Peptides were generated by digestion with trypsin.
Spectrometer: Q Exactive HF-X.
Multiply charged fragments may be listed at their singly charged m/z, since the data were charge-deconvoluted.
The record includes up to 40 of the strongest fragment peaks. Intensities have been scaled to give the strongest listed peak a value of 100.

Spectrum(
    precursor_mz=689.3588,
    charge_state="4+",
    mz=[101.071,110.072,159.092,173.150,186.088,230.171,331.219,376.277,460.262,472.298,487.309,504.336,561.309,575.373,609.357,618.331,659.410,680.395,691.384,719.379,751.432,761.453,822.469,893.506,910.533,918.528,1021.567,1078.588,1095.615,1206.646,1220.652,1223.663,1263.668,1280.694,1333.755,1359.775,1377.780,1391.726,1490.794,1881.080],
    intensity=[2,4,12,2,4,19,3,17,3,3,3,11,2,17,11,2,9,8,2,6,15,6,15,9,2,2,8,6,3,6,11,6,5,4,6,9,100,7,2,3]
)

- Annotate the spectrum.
    376.277 y1
  504.336 y2
  575.373 y3
  761.453 y4
  472.298 b2
  609.357 b3
  680.395 b4
  751.432 b5
  822.469 b6
  893.506 b7
  1021.567 b8
  1078.588 b9
  1206.646 b10
  1263.668 b11
  1391.726 b12
  1490.794 b13
  487.309 y2-NH3
  186.088 internal-QG
  101.071 imm. Q
  110.072 imm. H
  159.092 imm. W
  230.171 intact tag

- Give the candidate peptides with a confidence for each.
  (tmt)-IEHAAAAQGQGQVC(cam)TGNAWAQK(tmt) (0.99)

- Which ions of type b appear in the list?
  b2, b3, b4, b5, b6, b7, b8, b9, b10, b11, b12 and b13.